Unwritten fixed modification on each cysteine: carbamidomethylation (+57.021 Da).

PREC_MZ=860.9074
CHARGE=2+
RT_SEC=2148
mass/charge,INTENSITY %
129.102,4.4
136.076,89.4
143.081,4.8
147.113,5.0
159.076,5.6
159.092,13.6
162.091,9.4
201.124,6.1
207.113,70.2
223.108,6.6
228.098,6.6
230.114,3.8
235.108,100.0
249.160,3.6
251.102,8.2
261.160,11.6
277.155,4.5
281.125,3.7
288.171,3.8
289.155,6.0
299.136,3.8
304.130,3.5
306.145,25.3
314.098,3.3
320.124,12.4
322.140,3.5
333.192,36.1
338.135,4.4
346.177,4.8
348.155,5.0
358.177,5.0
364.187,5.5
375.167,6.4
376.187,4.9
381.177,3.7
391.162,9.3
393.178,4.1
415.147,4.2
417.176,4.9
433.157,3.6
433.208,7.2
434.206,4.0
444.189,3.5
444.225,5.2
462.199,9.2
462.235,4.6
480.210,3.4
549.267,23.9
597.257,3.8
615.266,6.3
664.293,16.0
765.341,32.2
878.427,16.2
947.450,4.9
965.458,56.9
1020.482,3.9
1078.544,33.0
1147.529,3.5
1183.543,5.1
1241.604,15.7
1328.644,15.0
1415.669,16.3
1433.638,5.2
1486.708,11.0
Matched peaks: none made
Best match: unidentified
Precursor neutral mass: 1719.800 Da

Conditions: Enzymatic digestion was performed using trypsin. The instrument in this experiment was Q Exactive.